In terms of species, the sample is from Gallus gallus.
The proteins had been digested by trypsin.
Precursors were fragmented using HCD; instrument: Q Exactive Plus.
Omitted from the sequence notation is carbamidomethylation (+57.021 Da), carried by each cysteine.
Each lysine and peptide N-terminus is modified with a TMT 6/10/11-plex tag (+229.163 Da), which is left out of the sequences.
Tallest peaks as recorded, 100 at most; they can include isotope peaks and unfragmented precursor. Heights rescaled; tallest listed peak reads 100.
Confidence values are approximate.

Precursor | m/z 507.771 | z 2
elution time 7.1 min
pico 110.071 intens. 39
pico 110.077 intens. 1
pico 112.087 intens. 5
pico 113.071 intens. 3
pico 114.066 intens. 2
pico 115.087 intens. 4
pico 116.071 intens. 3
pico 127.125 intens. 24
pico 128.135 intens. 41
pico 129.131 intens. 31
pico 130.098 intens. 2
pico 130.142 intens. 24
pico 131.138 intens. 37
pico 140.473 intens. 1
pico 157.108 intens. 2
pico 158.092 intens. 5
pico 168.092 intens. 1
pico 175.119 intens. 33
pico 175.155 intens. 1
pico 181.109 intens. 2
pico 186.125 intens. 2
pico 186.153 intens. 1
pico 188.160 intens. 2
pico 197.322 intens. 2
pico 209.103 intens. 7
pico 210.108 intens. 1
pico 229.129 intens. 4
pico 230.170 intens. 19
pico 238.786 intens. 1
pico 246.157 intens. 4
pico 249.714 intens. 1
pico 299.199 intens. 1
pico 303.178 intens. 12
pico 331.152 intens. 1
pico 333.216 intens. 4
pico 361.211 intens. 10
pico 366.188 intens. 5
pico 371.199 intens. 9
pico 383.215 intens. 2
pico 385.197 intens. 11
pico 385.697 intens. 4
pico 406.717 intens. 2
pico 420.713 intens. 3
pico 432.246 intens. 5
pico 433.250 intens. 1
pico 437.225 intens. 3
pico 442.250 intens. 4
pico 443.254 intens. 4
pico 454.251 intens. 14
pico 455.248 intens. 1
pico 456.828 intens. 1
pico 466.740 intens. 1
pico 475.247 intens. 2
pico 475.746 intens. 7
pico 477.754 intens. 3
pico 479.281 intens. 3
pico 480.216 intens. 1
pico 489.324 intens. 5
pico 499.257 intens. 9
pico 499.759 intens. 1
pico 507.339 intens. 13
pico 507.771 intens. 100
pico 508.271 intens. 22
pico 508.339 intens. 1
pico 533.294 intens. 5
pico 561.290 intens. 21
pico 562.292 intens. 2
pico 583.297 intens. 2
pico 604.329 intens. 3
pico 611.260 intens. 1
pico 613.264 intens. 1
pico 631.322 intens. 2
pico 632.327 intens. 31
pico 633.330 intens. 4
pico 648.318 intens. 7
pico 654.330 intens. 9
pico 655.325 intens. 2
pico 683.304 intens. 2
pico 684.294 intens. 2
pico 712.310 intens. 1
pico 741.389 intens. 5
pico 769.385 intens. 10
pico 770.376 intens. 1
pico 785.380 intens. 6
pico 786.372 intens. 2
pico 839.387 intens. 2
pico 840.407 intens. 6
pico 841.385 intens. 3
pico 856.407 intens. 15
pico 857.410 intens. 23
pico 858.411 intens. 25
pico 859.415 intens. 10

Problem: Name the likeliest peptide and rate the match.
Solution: MAEAHAR
Estimated confidence: 99%
Lower-ranked matches: none

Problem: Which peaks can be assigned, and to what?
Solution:
- imm(H), 110.07
- imm(R-NH3), 112.09
- tag reporter, 127.13
- tag reporter, 128.14
- tag reporter, 129.13
- tag reporter, 130.14
- tag reporter, 131.14
- y1-H2O, 157.11
- y1-NH3, 158.09
- y1, 175.12
- AH-CO internal, 181.11
- AH internal, 209.10
- AH internal M+1, 210.11
- y2-NH3, 229.13
- cleaved tag, 230.17
- y2, 246.16
- a1, 333.22
- b1, 361.21
- y3-NH3, 366.19
- y3, 383.22
- b5++, 385.20
- b5++ M+1, 385.70
- b6++, 420.71
- b2, 432.25
- b2 M+1, 433.25
- y4-NH3, 437.23
- y4, 454.25
- precursor-NH3++, 499.26
- precursor-NH3++ M+1, 499.76
- precursor++, 507.77
- precursor++ M+1, 508.27
- a3, 533.29
- b3, 561.29
- b3 M+1, 562.29
- y5, 583.30
- a4, 604.33
- b4, 632.33
- b4 M+1, 633.33
- y6, 654.33
- a5, 741.39
- b5, 769.39